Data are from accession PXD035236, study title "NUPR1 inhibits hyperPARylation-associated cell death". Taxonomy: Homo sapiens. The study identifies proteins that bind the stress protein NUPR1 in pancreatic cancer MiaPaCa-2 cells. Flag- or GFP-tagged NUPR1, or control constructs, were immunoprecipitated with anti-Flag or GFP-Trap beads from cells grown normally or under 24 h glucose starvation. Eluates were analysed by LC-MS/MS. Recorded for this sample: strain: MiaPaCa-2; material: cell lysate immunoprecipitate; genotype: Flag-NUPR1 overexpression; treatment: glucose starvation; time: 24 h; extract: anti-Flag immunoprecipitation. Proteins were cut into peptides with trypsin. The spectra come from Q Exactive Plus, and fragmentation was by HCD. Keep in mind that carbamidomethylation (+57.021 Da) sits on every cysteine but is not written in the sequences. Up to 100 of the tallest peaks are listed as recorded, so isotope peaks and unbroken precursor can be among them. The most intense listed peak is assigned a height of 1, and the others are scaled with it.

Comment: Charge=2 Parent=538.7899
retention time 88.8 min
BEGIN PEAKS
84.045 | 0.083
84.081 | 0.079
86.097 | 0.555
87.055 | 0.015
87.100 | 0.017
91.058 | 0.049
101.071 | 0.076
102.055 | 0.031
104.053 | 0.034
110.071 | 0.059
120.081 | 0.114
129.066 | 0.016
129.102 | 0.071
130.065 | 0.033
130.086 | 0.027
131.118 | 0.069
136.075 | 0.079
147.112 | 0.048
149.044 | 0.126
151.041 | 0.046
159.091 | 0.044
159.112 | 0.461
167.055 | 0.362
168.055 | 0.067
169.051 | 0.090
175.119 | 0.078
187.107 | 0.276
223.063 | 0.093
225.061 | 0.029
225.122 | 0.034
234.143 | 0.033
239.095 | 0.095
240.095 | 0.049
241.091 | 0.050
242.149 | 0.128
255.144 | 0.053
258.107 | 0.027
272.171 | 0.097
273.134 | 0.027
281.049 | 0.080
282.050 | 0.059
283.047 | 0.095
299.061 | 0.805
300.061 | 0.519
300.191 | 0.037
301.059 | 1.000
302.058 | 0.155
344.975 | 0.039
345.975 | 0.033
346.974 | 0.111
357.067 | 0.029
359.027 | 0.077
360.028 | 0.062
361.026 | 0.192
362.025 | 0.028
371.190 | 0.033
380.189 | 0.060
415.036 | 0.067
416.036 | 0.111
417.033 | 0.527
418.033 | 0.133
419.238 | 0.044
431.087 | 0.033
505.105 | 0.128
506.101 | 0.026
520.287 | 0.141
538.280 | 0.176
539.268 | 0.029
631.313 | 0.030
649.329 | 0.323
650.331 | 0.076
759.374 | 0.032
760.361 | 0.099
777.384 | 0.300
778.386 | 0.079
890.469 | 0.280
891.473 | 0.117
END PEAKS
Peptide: SVLQETFPR
Match probability: 0.99
Mods: none
Precursor mass error: -0.9 ppm
Backbone bonds with an ion: 7 of 8
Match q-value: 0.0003
Source protein: Uncharacterized protein C1orf226 (C1orf226, A1L170)
Neutral mass: 1075.565 Da
Peaks accounted for:
* 84.05 = immonium E-H2O
* 86.10 = immonium L/I
* 87.10 = immonium L/I+i
* 101.07 = immonium Q
* 102.06 = immonium E
* 120.08 = immonium F
* 159.11 = a2
* 175.12 = y1
* 187.11 = b2
* 255.14 = y2-NH3
* 272.17 = y2
* 300.19 = b3
* 371.19 = int LQE
* 380.19 = y6-H2O^2
* 419.24 = y3
* 520.29 = y4
* 631.31 = y5-H2O
* 649.33 = y5
* 650.33 = y5+i
* 759.37 = y6-H2O
* 760.36 = y6-NH3
* 777.38 = y6
* 778.39 = y6+i
* 890.47 = y7
* 891.47 = y7+i